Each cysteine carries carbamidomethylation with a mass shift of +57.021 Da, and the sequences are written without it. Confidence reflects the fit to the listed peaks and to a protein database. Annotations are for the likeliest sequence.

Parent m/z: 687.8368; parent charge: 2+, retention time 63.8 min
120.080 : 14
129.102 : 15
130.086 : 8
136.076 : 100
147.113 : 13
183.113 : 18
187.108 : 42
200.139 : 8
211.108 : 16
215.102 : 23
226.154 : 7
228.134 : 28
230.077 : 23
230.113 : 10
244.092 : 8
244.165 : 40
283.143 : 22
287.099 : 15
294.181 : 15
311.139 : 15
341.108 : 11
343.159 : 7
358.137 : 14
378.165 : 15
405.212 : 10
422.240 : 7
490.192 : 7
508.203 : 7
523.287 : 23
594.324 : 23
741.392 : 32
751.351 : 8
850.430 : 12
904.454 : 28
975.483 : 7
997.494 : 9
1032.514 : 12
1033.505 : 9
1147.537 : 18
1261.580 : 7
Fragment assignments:
y1	147.113
y2	294.181
y3	422.240
y4	523.287
y5	594.324
y6	741.392
y7	904.454
y9	1032.514
y10	1147.537
y11	1261.580
b2	228.134
b3	343.159
y1-18	129.102
y1-17	130.086
y3-17	405.212
b2-17	211.108
a2	200.139
ND internal	230.077
TQ internal	230.113
DGA internal	244.092
YF-28 internal	283.143
NDG internal	287.099
YF internal	311.139
NDGA internal	358.137
imm(F)	120.080
imm(Y)	136.076
Best match: INDGAYFATQFK, confident
Matched intensity: 70% | Bond coverage: 10 of 11 | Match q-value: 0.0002 | Residues whose order the peaks leave open: G4-A5

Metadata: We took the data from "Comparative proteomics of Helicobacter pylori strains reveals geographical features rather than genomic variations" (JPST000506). Conditions of this sample: organism: Helicobacter pylori. Proteins were cut into peptides with trypsin.